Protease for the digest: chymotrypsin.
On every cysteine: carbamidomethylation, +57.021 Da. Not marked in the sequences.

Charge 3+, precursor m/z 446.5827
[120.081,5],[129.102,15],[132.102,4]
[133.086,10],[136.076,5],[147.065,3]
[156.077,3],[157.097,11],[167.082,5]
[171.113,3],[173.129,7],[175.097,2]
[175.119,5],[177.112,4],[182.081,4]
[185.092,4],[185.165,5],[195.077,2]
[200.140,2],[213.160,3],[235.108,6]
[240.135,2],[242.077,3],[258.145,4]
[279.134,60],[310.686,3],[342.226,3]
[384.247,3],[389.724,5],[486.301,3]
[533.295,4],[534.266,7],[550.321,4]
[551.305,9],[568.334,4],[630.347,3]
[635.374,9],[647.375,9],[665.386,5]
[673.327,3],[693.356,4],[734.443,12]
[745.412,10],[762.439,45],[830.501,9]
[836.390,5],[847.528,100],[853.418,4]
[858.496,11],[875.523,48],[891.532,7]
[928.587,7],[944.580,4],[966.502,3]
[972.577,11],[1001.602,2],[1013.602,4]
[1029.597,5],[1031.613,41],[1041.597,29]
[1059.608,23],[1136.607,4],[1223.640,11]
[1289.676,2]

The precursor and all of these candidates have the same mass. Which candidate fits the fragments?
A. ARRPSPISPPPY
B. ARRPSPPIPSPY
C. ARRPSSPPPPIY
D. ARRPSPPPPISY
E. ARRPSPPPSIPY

Best fit: B

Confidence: 99%
Explained peaks: 847.528 = a8 | 279.134 = y2 | 875.523 = b8 | 762.439 = b7 | 1031.613 = a10 | 1041.597 = b10-H2O | 1059.608 = b10 | 734.443 = a7 | 858.496 = b8-NH3 | 972.577 = b9 | 157.097 = int. PS-CO | 745.412 = b7-NH3 | 551.305 = b5-NH3 | 647.375 = b6-H2O | 136.076 = imm(Y) | 167.082 = int. PS-H2O | 665.386 = b6 | 185.092 = int. PS | 568.334 = b5 | 550.321 = b5-H2O | 182.081 = y1 | 944.580 = a9 | 384.247 = b3